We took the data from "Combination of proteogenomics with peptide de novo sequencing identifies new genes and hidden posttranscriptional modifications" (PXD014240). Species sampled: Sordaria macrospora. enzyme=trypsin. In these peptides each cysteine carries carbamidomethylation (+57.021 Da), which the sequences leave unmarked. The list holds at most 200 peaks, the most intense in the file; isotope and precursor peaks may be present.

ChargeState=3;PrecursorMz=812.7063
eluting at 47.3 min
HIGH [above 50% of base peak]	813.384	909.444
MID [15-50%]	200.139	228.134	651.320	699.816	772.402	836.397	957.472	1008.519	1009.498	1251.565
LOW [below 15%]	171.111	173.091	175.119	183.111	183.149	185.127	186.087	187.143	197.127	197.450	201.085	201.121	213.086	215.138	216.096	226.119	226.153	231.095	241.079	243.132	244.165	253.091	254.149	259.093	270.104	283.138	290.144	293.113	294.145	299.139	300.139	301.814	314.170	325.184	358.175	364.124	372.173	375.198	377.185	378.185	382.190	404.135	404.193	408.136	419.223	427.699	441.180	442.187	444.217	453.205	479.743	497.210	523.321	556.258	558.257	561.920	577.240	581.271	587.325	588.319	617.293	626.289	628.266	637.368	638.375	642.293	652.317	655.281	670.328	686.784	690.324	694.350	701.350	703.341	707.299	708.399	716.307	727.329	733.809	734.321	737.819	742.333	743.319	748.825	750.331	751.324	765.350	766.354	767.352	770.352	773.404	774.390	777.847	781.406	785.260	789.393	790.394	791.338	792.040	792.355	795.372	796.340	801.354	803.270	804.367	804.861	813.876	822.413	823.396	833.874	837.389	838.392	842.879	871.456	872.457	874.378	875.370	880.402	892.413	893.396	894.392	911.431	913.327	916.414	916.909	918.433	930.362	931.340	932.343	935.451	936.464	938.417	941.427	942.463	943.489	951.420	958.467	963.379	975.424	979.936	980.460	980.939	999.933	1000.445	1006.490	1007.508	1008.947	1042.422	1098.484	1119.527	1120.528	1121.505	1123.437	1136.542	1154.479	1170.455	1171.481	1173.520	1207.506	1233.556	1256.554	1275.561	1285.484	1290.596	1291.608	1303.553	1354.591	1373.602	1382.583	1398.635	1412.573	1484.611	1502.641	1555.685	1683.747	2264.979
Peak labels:
294.15 → y2
441.18 → y3
651.32 → y5
765.35 → y6
836.40 → y7
935.45 → y8
1006.49 → y9
259.09 → b2
803.27 → b6
931.34 → b7
751.32 → b12(2+)
893.40 → b15(2+)
377.19 → y3-CH4SO
772.40 → y7-CH4SO
918.43 → y8-NH3
241.08 → b2-H2O
785.26 → b6-H2O
913.33 → b7-H2O
1042.42 → b8-NH3
1170.46 → b9-H2O
1412.57 → b11-H2O
707.30 → b11-NH3(2+)
1484.61 → b12-NH3
742.33 → b12-H2O(2+)
792.36 → b13-NH3(2+)
231.10 → a2
378.19 → y3-CH4SO 13C
442.19 → y3 13C
766.35 → y6 13C
773.40 → y7-CH4SO 13C
932.34 → b7 13C
Interpretation: EEYEDHQKELEAVANPIM[Oxidation]M[Oxidation]K
Match probability: 90%
Alternatives: n/a
PTMs: oxidation on M18 and oxidation on M19; Theoretical neutral mass: 2435.0985 Da; Mass error: -0.6 ppm; Explained intensity: 18%; Cleavages seen: 10 of 19; Source protein: Heat shock protein 70 (SMACR_08900, A0A8S8ZGZ7); Position in protein: 589-608; Taxon: Sordaria macrospora; Measured neutral mass: 2435.097 Da; Stretches of unproven order: Y3-H6, K8-E11, P16-I17, M19-K20
Further peaks fit a co-eluting peptide: RASENKVGDPFHDETFQGPQVSQLQYDR [z=4] - y1 175.12, y2 290.14, b4 444.22, y3 453.21, b5 558.26, y5 694.35, y6 822.41, y7 909.44, b9 957.47